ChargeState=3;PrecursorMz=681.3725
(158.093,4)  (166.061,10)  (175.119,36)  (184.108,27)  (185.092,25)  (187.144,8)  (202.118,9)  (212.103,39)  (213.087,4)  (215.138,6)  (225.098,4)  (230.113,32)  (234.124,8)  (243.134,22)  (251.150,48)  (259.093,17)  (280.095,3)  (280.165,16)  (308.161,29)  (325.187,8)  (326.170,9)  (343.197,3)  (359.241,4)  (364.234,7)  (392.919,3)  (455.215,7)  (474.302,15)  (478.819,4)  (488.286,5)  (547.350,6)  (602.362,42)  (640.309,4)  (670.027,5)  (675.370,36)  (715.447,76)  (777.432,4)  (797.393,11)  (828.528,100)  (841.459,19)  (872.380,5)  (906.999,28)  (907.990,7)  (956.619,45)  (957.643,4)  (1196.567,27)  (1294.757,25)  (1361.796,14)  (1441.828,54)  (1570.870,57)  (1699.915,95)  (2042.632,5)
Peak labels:
175.119  y1
474.302  y4
602.362  y5
715.447  y6
828.528  y7
956.619  y8
478.819  y8^2
547.350  y9^2
1294.757  y11
1441.828  y12
1570.870  y13
1699.915  y14
906.999  y15^2
230.113  b2
343.197  b3
158.093  y1-NH3
777.432  y13-NH3^2
841.459  y14-H2O^2
212.103  b2-H2O
213.087  b2-NH3
325.187  b3-H2O
326.170  b3-NH3
455.215  b4-NH3
1196.567  b10-H2O
202.118  a2
675.370  prec-H2O^3
187.144  int(TI-CO)
215.138  int(TI)
225.098  int(SH)
243.134  int(IE)
259.093  int(EE)
Sequence: QTIEEFNSHKIIQSLVR
Match confidence: 99%
Alternative assignments: none
Modified residues: none
Elemental formula: C90H148N26O28
Calculated mass: 2041.0956 Da
Intensity explained: 78%
Bonds covered: 12 of 16
Protein: Putative anaerobic ribonucleoside-triphosphate reductase (NVIE_020280, A0A060HM85)
Position in protein: 130-146
Species: Nitrososphaera viennensis
Measured neutral mass: 2041.096 Da
Order not fixed by the main ion series: Q1-T2, N7-S8, S14-V16

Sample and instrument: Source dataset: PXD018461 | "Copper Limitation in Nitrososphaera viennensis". The sample is from Nitrososphaera viennensis EN76. Experimental condition: strain: EN76; material: cells; treatment: copper limitation (TETA chelator); time: 13 days; extract: TRIzol protein extract. The enzyme used for digestion was trypsin. Tandem mass spectra were obtained on Q Exactive Plus. Fragments with a clear isotope pattern were recalculated as singly charged ions.